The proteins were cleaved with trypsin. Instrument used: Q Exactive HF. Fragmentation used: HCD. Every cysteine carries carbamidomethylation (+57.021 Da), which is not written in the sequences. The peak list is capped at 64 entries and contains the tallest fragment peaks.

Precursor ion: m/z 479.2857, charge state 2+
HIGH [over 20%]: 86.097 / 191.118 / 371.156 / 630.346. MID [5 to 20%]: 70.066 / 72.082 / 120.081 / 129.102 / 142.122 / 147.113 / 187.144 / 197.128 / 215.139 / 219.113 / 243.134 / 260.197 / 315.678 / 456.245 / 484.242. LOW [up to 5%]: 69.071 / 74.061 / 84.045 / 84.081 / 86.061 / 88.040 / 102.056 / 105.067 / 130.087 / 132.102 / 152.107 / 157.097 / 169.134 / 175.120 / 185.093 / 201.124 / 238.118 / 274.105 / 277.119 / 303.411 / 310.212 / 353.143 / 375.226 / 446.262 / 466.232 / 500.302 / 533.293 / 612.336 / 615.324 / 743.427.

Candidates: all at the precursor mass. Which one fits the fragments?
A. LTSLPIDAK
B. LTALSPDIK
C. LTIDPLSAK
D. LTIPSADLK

Answer: D (LTIPSADLK). How many b and y ions match? 4 for A, 5 for B, 5 for C and 9 for D.

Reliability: 99%
Annotated peaks: 147.113: y(1) +K, 260.197: y(2) +L, 375.226: y(3) +D, 446.262: y(4) +A, 533.293: y(5) +S, 630.346: y(6) +P, 315.678: y(6)(2+), 743.427: y(7) +I, 215.139: b(2) +LT, 129.102: y(1)-H2O, 130.087: y(1)-NH3, 612.336: y(6)-H2O, 197.128: b(2)-H2O, 310.212: b(3)-H2O, 187.144: a(2), 157.097: internal-PS-CO, 185.093: internal-PS, 274.105: internal-SAD, 371.156: internal-PSAD, 484.242: internal-PSADL, 70.066: P immonium, 74.061: T immonium, 84.081: K-NH3 immonium, 86.097: L/I immonium, 88.040: D immonium